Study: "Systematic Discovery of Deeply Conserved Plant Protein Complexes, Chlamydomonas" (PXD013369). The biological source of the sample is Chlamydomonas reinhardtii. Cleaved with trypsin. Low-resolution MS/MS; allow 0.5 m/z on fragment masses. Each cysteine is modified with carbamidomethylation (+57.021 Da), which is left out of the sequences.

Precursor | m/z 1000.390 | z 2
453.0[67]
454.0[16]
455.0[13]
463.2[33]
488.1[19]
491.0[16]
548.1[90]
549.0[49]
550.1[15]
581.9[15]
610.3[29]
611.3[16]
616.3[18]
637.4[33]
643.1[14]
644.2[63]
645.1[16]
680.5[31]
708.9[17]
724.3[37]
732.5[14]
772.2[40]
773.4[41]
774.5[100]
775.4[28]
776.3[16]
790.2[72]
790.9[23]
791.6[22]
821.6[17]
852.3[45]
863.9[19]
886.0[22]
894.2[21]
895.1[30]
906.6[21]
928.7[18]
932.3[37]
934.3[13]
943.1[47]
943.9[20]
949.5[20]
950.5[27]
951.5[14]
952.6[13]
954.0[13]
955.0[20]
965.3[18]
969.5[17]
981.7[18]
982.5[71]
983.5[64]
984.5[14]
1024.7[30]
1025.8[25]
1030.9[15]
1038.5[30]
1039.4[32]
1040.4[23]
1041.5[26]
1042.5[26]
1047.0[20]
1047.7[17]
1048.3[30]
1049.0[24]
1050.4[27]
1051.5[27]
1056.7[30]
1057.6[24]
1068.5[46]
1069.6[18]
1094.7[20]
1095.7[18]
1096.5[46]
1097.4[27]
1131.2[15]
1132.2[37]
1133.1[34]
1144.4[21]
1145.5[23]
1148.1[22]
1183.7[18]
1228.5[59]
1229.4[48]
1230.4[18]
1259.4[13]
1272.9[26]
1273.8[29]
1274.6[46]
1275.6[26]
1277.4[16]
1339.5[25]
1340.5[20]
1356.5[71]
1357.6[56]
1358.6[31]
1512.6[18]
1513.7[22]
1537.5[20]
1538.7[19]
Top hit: DPCDGVQCSEQNFQCR, 99%
Modifications: only the fixed ones
Formula: C77H118N26O31S3
Calculated monoisotopic mass: 1998.7618 Da
Share of listed intensity explained: 28%
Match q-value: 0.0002
Measured neutral mass: 1998.765 Da
Ion assignments: 463.2 y3 | 488.1 b4 | 610.3 y4 | 616.3 a6 | 644.2 b6 | 645.1 b6 13C | 724.3 y5 | 772.2 b7 | 852.3 y6 | 932.3 b8 | 943.1 y15^2 | 1050.4 y8-H2O | 1068.5 y8 | 1069.6 y8 13C | 1228.5 y9 | 1229.4 y9 13C | 1259.4 b11-NH3 | 1339.5 y10-NH3 | 1340.5 y10-NH3 13C | 1356.5 y10 | 1357.6 y10 13C | 1512.6 y12 | 1537.5 b13 | 1538.7 b13 13C